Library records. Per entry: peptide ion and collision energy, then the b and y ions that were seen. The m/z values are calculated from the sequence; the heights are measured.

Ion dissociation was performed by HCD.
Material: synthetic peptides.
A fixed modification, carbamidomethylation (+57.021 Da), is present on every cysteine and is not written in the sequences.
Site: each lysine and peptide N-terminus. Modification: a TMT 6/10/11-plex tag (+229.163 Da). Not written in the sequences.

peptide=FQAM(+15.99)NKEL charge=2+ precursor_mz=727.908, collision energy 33
377.239|1.00 (b1)
505.297|0.67 (b2)
576.334|0.33 (b3)
597.839|0.33 (b6(2+))
618.402|0.17 (y3)
662.360|0.83 (b7(2+))
732.445|0.50 (y4)
950.518|0.17 (y6)
1078.576|0.17 (y7)

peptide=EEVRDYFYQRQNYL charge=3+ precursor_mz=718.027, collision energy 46
132.102|0.06 (y1)
295.165|0.11 (y2)
359.213|0.60 (b1)
372.216|0.11 (b4(2+))
429.730|0.50 (b5(2+))
488.255|1.00 (b2)
511.261|0.18 (b6(2+))
584.795|0.23 (b7(2+))
587.324|0.31 (b3)
666.327|0.11 (b8(2+))
693.368|0.07 (y5)
730.356|0.12 (b9(2+))
808.407|0.05 (b10(2+))
821.426|0.04 (y6)
858.452|0.06 (b5)
984.490|0.13 (y7)
1131.558|0.05 (y8)
1294.621|0.06 (y9)
1409.648|0.04 (y10)

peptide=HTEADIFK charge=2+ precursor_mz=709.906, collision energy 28
367.229|0.89 (b1)
376.276|0.56 (y1)
468.277|0.27 (b2)
523.344|0.40 (y2)
597.319|0.41 (b3)
636.428|1.00 (y3)
668.357|0.19 (b4)
751.455|0.19 (y4)
783.383|0.88 (b5)
822.492|0.35 (y5)
896.468|0.19 (b6)
951.535|0.19 (y6)
1043.536|0.13 (b7)
1052.583|0.56 (y7)

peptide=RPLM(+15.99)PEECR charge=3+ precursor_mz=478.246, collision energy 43
175.119|0.54 (y1)
193.639|0.18 (b1(2+))
242.166|0.04 (b2(2+))
298.708|0.21 (b3(2+))
335.150|0.97 (y2)
345.647|0.35 (y5(2+))
372.225|0.11 (b4(2+))
386.271|0.09 (b1)
464.192|0.41 (y3)
483.324|0.04 (b2)
485.273|0.09 (b6(2+))
549.794|0.05 (b7(2+))
593.235|0.36 (y4)
596.408|0.06 (b3)
690.288|1.00 (y5)

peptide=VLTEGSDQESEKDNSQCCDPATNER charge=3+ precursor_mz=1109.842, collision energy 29
175.119|0.11 (y1)
304.162|0.02 (y2)
329.239|0.21 (b1)
418.204|0.02 (y3)
442.323|0.11 (b2)
519.252|0.02 (y4)
543.370|0.06 (b3)
590.289|0.01 (y5)
672.413|0.07 (b4)
687.342|1.00 (y6)
729.434|0.02 (b5)
802.369|0.01 (y7)
816.466|0.02 (b6)
881.467|0.03 (b12(2+))
931.493|0.10 (b7)
938.981|0.09 (b13(2+))
962.428|0.04 (y14(2+))
996.002|0.02 (b14(2+))
1039.518|0.02 (b15(2+))
1059.552|0.02 (b8)
1070.465|0.03 (y16(2+))
1103.547|0.02 (b16(2+))

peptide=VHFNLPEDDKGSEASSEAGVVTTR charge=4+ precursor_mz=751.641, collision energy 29
175.119|0.10 (y1)
233.652|0.05 (b2(2+))
276.167|0.01 (y2)
307.187|0.11 (b3(2+))
329.239|0.08 (b1)
364.208|1.00 (b4(2+))
377.214|0.08 (y3)
420.750|0.27 (b5(2+))
466.298|0.29 (b2)
469.276|0.02 (b6(2+))
476.283|0.19 (y4)
533.798|0.03 (b7(2+))
575.351|0.06 (y5)
591.311|0.02 (b8(2+))
613.366|0.08 (b3)
632.373|0.33 (y6)
643.004|0.06 (b13(3+))
666.683|0.02 (b14(3+))
703.410|0.31 (y7)
722.024|0.10 (y19(3+))
727.409|0.26 (b4)
767.718|0.02 (b17(3+))
791.397|0.03 (b18(3+))
827.454|0.04 (b10(2+))
832.452|0.10 (y8)
840.493|0.26 (b5)
854.457|0.09 (y15(2+))
855.964|0.04 (b11(2+))
876.450|0.03 (b21(3+))
899.480|0.02 (b12(2+))
911.971|0.10 (y16(2+))
919.484|0.13 (y9)
964.002|0.04 (b13(2+))
969.484|0.12 (y17(2+))
999.520|0.07 (b14(2+))
1006.516|0.11 (y10)
1034.006|0.11 (y18(2+))
1043.036|0.03 (b15(2+))
1077.553|0.09 (y11)
1082.532|0.64 (y19(2+))
1086.552|0.02 (b16(2+))
1139.074|0.04 (y20(2+))
1151.074|0.04 (b17(2+))
1206.596|0.03 (y12)
1215.103|0.04 (b19(2+))

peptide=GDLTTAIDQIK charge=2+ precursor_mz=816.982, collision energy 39
287.192|0.10 (b1)
376.276|0.81 (y1)
402.219|1.00 (b2)
489.360|0.25 (y2)
515.303|0.28 (b3)
616.350|0.34 (b4)
617.418|0.69 (y3)
717.398|0.37 (b5)
732.445|0.21 (y4)
788.435|0.49 (b6)
845.529|0.13 (y5)
901.519|0.24 (b7)
916.567|0.13 (y6)
1016.546|0.66 (b8)
1118.662|0.07 (y8)
1144.605|0.24 (b9)
1231.746|0.09 (y9)
1257.689|0.16 (b10)

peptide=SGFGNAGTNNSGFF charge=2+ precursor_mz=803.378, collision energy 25
166.086|0.23 (y1)
313.155|0.62 (y2)
317.202|0.04 (b1)
370.176|0.06 (y3)
374.224|0.05 (b2)
457.208|0.12 (y4)
521.292|0.23 (b3)
571.251|0.08 (y5)
578.314|0.14 (b4)
685.294|0.06 (y6)
692.357|0.73 (b5)
763.394|1.00 (b6)
786.342|0.20 (y7)
820.415|0.40 (b7)
843.363|0.11 (y8)
914.400|0.08 (y9)
921.463|0.63 (b8)
1035.506|0.54 (b9)
1149.549|0.31 (b10)
1236.581|0.32 (b11)
1293.602|0.65 (b12)

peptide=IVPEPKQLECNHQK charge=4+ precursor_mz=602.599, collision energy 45
321.200|0.10 (y3(2+))
343.254|0.88 (b1)
376.276|0.84 (y1)
442.323|1.00 (b2)
504.334|0.62 (y2)
539.375|0.02 (b3)
561.868|0.23 (b6(2+))
580.659|0.02 (y10(3+))
625.897|0.20 (b7(2+))
641.393|0.16 (y3)
668.418|0.34 (b4)
746.961|0.08 (b9(2+))
755.436|0.05 (y4)
765.471|0.01 (b5)
826.976|0.03 (b10(2+))
870.485|0.03 (y10(2+))
883.997|0.03 (b11(2+))
915.467|0.05 (y5)
1044.509|0.03 (y6)
1157.594|0.02 (y7)

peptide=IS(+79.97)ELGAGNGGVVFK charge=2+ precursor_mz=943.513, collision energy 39
343.254|0.55 (b1)
376.276|1.00 (y1)
510.253|0.05 (b2)
523.344|0.67 (y2)
622.413|0.36 (y3)
639.295|0.05 (b3)
721.481|0.04 (y4)
752.379|0.04 (b4)
778.502|0.10 (y5)
809.401|0.04 (b5)
835.524|0.15 (y6)
949.567|0.05 (y7)
1006.588|0.12 (y8)
1077.625|0.05 (y9)
1134.647|0.13 (y10)
1247.731|0.07 (y11)

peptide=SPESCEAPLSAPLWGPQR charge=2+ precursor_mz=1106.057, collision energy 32
175.119|0.17 (y1)
317.202|1.00 (b1)
400.230|0.08 (y3)
457.252|0.33 (y4)
543.298|0.25 (b3)
630.330|0.17 (b4)
643.331|0.17 (y5)
790.360|0.08 (b5)
853.468|0.42 (y7)
919.403|0.33 (b6)
924.505|0.08 (y8)
947.959|0.08 (y17(2+))
990.440|0.42 (b7)
1011.537|0.17 (y9)
1221.674|0.50 (y11)
1292.711|0.17 (y12)
1358.646|0.08 (b11)

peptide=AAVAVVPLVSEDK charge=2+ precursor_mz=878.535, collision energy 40
301.207|0.33 (b1)
372.244|0.57 (b2)
376.276|0.42 (y1)
471.313|0.55 (b3)
491.303|0.12 (y2)
542.350|1.00 (b4)
620.345|0.06 (y3)
641.418|0.57 (b5)
707.377|0.17 (y4)
740.487|0.20 (b6)
806.446|0.09 (y5)
919.530|0.03 (y6)
950.624|0.01 (b8)
1016.583|0.29 (y7)
1115.651|0.05 (y8)
1214.719|0.01 (y9)
1285.756|0.02 (y10)